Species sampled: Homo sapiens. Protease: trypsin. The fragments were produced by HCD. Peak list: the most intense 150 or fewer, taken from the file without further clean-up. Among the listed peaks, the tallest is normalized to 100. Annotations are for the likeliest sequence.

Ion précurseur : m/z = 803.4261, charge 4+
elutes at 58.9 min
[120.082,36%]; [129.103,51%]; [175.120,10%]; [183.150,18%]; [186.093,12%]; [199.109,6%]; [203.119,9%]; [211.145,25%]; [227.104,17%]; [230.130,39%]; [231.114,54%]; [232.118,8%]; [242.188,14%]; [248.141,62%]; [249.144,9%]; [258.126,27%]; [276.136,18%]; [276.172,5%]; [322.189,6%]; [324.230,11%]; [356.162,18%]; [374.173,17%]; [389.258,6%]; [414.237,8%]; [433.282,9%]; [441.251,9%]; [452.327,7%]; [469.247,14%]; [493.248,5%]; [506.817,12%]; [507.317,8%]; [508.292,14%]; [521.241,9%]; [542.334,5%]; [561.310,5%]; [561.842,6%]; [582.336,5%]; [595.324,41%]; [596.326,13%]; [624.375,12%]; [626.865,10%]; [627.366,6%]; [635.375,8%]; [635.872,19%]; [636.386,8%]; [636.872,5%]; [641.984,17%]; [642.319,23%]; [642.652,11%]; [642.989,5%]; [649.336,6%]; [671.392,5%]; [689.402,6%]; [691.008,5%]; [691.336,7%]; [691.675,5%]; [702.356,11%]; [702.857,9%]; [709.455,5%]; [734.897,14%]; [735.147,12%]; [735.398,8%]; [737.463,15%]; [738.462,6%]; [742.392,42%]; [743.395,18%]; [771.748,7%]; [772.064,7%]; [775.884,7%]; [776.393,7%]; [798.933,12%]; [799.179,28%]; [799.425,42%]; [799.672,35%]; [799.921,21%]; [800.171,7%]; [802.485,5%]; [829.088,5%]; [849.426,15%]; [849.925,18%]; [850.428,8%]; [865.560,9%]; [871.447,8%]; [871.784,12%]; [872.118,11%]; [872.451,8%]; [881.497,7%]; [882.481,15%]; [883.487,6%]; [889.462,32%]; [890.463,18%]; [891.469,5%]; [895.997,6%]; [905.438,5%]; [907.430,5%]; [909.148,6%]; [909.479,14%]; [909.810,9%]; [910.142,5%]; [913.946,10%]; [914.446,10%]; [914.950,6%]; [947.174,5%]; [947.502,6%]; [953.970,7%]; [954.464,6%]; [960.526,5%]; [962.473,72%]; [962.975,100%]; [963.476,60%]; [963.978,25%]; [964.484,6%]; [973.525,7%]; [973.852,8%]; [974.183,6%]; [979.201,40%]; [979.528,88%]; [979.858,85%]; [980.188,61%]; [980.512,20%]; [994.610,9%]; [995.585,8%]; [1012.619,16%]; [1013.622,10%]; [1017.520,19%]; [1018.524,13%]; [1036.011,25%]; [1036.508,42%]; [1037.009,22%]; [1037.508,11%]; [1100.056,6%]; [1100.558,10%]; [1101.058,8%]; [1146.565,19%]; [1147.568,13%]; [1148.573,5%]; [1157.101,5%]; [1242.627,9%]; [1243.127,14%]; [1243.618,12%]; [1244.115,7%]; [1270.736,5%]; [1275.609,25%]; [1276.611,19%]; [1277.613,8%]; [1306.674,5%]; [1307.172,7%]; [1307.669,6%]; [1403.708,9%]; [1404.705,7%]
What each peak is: imm. F = 120.08; y1 = 175.12; internal PL-CO = 183.15; internal PE-CO = 199.11; internal PL = 211.15; internal PE = 227.10; internal LK = 242.19; a2 = 248.14; a2 M+1 = 249.14; b2-H2O = 258.13; b2 = 276.14; internal KF = 276.17; y2 = 322.19; internal PLL = 324.23; b3-NH3 = 356.16; internal FPE = 374.17; internal IKF = 389.26; internal LKGD = 414.24; b8-H2O++ = 441.25; internal PLLK = 452.33; b4-NH3 = 469.25; y4 = 508.29; internal FPEF = 521.24; b10-H2O++ = 561.84; b5-NH3 = 582.34; y5 = 595.32; y5 M+1 = 596.33; internal PLLKGD = 624.38; b11-H2O++ = 635.38; b11-NH3++ = 635.87; y15+++ = 641.98; y15+++ M+1 = 642.32; y15+++ M+2 = 642.65; y15+++ M+3 = 642.99; internal PEFFK = 649.34; y16+++ = 691.01; y16+++ M+1 = 691.34; y16+++ M+2 = 691.68; y11++ = 702.36; y11++ M+1 = 702.86; y6 = 742.39; y6 M+1 = 743.40; y12++ = 775.88; y12++ M+1 = 776.39; y13++ = 849.43; y13++ M+1 = 849.93; y13++ M+2 = 850.43; y21+++ = 871.45; y21+++ M+1 = 871.78; y21+++ M+2 = 872.12; y21+++ M+3 = 872.45; b8-H2O = 881.50; b8-NH3 = 882.48; b8-NH3 M+1 = 883.49; y7 = 889.46; y7 M+1 = 890.46; y7 M+2 = 891.47; y14-NH3++ = 905.44; y22+++ = 909.15; y22+++ M+1 = 909.48; y22+++ M+2 = 909.81; y22+++ M+3 = 910.14; y14++ = 913.95; y14++ M+1 = 914.45; y14++ M+2 = 914.95; y15++ = 962.47; y15++ M+1 = 962.98; y15++ M+2 = 963.48; y15++ M+3 = 963.98; y8 = 1017.52; y8 M+1 = 1018.52; y16++ = 1036.01; y16++ M+1 = 1036.51; y16++ M+2 = 1037.01; y16++ M+3 = 1037.51; y17++ = 1100.06; y17++ M+1 = 1100.56; y17++ M+2 = 1101.06; y9 = 1146.57; y9 M+1 = 1147.57; y9 M+2 = 1148.57; y20++ = 1242.63; y20++ M+1 = 1243.13; y20++ M+2 = 1243.62; y20++ M+3 = 1244.12; b11-NH3 = 1270.74; y10 = 1275.61; y10 M+1 = 1276.61; y10 M+2 = 1277.61; y21++ = 1306.67; y21++ M+1 = 1307.17; y21++ M+2 = 1307.67; y11 = 1403.71; y11 M+1 = 1404.71
Peptide candidates: {"QFPLLKGDIKFPEFFKEEQFFSSVFR": "firm, 99%"}
Mods: none
Elemental formula: C157H224N34O39
Share of listed intensity explained: 62%
Protein match: tRNA wybutosine-synthesizing protein 5 (TYW5, A2RUC4)
Position in protein: 124-149
Species: Homo sapiens